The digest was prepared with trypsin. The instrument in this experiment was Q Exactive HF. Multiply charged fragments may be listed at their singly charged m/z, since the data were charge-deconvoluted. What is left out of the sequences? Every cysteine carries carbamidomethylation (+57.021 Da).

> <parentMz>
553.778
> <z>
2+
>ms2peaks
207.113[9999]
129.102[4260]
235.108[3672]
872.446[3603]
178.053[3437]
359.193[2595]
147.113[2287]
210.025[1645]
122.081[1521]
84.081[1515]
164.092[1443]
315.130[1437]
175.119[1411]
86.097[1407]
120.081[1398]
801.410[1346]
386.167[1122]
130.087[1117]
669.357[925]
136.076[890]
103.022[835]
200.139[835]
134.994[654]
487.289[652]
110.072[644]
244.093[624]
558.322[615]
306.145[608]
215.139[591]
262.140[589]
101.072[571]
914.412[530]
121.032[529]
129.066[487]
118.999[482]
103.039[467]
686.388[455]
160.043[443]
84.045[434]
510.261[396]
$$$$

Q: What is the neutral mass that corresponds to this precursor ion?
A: 1105.541 Da, from (m/z − 1.00728) × 2.

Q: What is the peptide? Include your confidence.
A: SFADQAKPDK (0.99)

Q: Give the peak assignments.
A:
84.045  imm Q-NH3
84.081  imm K-NH3
101.072  imm Q
120.081  imm F
129.102  y1-H2O
130.087  y1-NH3
147.113  y1
200.139  int(AK)
207.113  a2
235.108  b2
244.093  int(DQ)
262.140  y2
306.145  b3
315.130  int(ADQ)
359.193  y3
386.167  int(ADQA)
487.289  y4
510.261  y9^2
558.322  y5
669.357  y6-NH3
686.388  y6
801.410  y7
872.446  y8

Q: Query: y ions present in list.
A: y1, y2, y3, y4, y5, y6, y7, y8 and y9.